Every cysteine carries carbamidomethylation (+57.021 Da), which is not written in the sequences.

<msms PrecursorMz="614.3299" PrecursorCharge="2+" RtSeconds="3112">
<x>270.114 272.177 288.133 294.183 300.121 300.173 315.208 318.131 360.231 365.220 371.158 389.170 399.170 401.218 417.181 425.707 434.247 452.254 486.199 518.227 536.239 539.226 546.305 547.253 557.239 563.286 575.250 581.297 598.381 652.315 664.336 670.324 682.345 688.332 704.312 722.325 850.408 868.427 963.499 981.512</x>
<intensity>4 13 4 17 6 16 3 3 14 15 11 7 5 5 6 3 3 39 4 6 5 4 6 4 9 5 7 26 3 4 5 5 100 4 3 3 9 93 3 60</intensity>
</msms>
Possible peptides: {"FVIWTESAFK": "99%"}
Modifications: none
Backbone bonds with an ion: 7 of 9
Neutral mass: 1226.645 Da
Labelled peaks: [(272.177, "IW-CO internal"), (294.183, "y2"), (300.121, "TES-H2O internal"), (300.173, "IW internal"), (318.131, "TES internal"), (360.231, "b3"), (365.220, "y3"), (389.170, "TESA internal"), (399.170, "WTE-H2O internal"), (417.181, "WTE internal"), (425.707, "y7-H2O++"), (434.247, "y4-H2O"), (452.254, "y4"), (563.286, "y5-H2O"), (581.297, "y5"), (664.336, "y6-H2O"), (682.345, "y6"), (850.408, "y7-H2O"), (868.427, "y7"), (963.499, "y8-H2O"), (981.512, "y8")]

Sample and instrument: Taxonomy: Hordeum vulgare. The sample: strain: Morex. Digestion protease: trypsin. The measurements were made on maXis.